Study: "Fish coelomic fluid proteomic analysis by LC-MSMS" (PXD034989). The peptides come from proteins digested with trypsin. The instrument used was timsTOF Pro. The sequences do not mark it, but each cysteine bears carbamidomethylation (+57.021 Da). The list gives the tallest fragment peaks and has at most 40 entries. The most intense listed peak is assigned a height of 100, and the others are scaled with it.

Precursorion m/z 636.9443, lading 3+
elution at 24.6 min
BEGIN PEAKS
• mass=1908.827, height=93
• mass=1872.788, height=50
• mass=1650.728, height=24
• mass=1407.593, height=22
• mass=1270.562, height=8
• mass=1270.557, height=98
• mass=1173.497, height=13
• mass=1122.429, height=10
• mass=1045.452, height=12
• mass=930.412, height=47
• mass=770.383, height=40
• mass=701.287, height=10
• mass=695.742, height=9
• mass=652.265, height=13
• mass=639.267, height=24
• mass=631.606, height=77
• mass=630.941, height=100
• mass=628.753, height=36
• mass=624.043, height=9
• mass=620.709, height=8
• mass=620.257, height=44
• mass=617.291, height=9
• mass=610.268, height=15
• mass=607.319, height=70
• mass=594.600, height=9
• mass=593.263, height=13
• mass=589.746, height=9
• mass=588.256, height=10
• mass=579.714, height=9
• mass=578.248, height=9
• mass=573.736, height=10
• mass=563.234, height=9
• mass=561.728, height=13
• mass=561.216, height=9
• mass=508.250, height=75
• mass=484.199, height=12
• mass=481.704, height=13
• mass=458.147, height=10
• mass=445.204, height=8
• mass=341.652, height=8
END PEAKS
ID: EEKDHPQDCYVFEGR
Confidence in the match: confident, 99%
Modifications: only the fixed ones
Calculated mass: 1907.8108 Da
Bond coverage: 7 of 14
Source protein: Cytosolic phospholipase A2 zeta-like (LOC115194415, A0A673WMD8)
Position in protein: 491-505
Fragment matches:
ion	m/z
y4	508.250
y5	607.319
y6	770.383
y7	930.412
y9	1173.497
y10	1270.557
y13	1650.728
b5	639.267
b11^2	701.287
y9-H2O^2	578.248
b4-H2O	484.199
b9-H2O^2	561.216
precursor-H2O^3	630.941